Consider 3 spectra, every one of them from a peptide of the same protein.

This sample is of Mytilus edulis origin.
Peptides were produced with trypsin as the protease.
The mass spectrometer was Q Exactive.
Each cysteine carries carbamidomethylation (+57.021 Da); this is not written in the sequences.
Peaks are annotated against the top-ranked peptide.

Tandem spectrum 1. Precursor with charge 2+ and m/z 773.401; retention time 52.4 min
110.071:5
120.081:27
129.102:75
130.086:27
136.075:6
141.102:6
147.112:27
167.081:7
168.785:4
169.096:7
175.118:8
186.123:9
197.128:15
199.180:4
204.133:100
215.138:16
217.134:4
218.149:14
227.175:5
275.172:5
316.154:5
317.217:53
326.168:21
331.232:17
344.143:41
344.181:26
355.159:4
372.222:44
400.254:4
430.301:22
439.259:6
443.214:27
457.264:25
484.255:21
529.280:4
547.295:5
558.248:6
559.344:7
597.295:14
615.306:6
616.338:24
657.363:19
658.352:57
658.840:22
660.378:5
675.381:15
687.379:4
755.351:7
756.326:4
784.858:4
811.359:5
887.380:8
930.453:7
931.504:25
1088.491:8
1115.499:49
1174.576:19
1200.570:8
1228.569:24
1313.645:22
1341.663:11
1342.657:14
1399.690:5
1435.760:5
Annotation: 147.112 -> y1, 204.133 -> y2, 275.172 -> y3, 372.222 -> y4, 616.338 -> y6, 687.379 -> y7, 931.504 -> y9, 615.306 -> b5, 930.453 -> b8, 1174.576 -> b10, 1342.657 -> b12, 1399.690 -> b13, 129.102 -> y1-H2O, 130.086 -> y1-NH3, 186.123 -> y2-H2O, 355.159 -> b3-NH3, 597.295 -> b5-H2O, 120.081 -> immonium F
Peptide call: KNEKDPFAPFPAGK
Reliability: high

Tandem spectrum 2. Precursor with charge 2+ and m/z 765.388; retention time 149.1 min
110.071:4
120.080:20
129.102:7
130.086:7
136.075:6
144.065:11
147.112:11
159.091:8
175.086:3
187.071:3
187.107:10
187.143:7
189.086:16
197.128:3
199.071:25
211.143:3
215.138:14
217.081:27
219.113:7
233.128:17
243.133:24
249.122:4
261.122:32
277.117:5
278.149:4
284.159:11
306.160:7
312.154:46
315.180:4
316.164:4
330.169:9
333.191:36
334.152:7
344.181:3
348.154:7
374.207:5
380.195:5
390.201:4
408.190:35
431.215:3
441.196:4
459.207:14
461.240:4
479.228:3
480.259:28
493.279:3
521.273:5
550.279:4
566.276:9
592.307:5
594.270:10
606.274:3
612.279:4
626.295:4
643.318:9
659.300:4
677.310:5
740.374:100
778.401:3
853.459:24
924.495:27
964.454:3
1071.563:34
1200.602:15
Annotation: 147.112 -> y1, 333.191 -> y2, 480.259 -> y3, 643.318 -> y4, 740.374 -> y5, 853.459 -> y6, 924.495 -> y7, 1071.563 -> y8, 1200.602 -> y9, 217.081 -> b2, 459.207 -> b4, 606.274 -> b5, 677.310 -> b6, 129.102 -> y1-H2O, 130.086 -> y1-NH3, 315.180 -> y2-H2O, 316.164 -> y2-NH3, 626.295 -> y4-NH3, 199.071 -> b2-H2O, 312.154 -> b3-H2O, 441.196 -> b4-H2O, 659.300 -> b6-H2O, 189.086 -> a2, 431.215 -> a4, 187.143 -> int. TL-CO, 197.128 -> int. TL-H2O, 211.143 -> int. LP, 215.138 -> int. TL, 219.113 -> int. FA, 233.128 -> int. PY-CO, 243.133 -> int. LE, 249.122 -> int. EF-CO, 261.122 -> int. PY, 277.117 -> int. EF, 306.160 -> int. FW-CO, 334.152 -> int. FW, 344.181 -> int. TLE, 348.154 -> int. EFA, 374.207 -> int. LPY, 390.201 -> int. LEF, 408.190 -> int. PYF, 461.240 -> int. LEFA, 521.273 -> int. LPYF, 594.270 -> int. PYFW, 120.080 -> immonium F, 136.075 -> immonium Y, 159.091 -> immonium W
Peptide call: DTLEFALPYFWK
Reliability: very high

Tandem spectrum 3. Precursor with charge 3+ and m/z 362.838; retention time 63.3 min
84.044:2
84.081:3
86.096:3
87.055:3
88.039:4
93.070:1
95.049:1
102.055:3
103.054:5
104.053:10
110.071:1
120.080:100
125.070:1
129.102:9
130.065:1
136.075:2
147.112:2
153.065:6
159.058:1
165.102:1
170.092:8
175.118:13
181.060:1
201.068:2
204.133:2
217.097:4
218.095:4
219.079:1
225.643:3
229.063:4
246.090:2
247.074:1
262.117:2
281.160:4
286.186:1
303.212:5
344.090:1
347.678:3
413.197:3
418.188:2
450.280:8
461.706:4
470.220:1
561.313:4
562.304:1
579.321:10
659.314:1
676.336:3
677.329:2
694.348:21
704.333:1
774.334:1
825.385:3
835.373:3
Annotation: 175.118 -> y1, 303.212 -> y2, 450.280 -> y3, 225.643 -> y3²⁺, 579.321 -> y4, 694.348 -> y5, 347.678 -> y5²⁺, 825.385 -> y6, 413.197 -> y6²⁺, 470.220 -> y7²⁺, 262.117 -> b2, 286.186 -> y2-NH3, 561.313 -> y4-H2O, 281.160 -> y4-H2O²⁺, 676.336 -> y5-H2O, 461.706 -> y7-NH3²⁺, 218.095 -> int. NM-CO, 219.079 -> int. MD-CO, 246.090 -> int. NM, 247.074 -> int. MD, 84.044 -> immonium E-H2O, 84.081 -> immonium K-NH3, 87.055 -> immonium N, 88.039 -> immonium D, 102.055 -> immonium E, 104.053 -> immonium M, 120.080 -> immonium F
Peptide call: FNMDEFKR
Reliability: very high

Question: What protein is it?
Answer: Elongation factor 1-gamma (MEDL_43328, A0A8S3TL22).

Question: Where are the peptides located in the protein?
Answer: KNEKDPFAPFPAGK (261-274), FNMDEFKR (275-282), DTLEFALPYFWK (288-299).

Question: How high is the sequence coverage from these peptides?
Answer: 8% (34 of 408 residues).